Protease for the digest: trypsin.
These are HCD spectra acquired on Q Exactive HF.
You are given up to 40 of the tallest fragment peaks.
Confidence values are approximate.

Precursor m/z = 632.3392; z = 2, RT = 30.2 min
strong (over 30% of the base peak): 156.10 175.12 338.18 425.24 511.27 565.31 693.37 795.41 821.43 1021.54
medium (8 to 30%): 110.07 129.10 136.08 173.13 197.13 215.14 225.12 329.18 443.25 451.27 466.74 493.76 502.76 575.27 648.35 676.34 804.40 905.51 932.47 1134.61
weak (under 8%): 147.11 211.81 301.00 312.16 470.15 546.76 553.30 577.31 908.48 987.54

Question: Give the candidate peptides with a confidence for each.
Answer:
  ELK[+72.0211]QQNLYR [good, 90%]

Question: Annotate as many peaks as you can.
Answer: Imm-Y at 136.08, y1 at 175.12, a2 at 215.14, b2-18 at 225.12, int. K[+72.0211]Q at 329.18, y2 at 338.18, b3-18 at 425.24, b3 at 443.25, y3 at 451.27, y7-17^2 at 502.76, y7^2 at 511.27, b4-18 at 553.30, y4 at 565.31, y5-17 at 676.34, y5 at 693.37, y6-17 at 804.40, y6 at 821.43, b7-18 at 908.48, y7 at 1021.54

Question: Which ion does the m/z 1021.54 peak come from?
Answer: The ion at m/z 1021.54 is y7, corresponding to the last 7 residues (KQQNLYR), charge 1+.

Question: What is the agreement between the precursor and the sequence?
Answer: The deviation from the calculated m/z of 632.3382 is +1.5 ppm.

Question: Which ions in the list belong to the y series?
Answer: y1, y2, y3, y4, y5, y6 and y7.

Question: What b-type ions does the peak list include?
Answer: b3.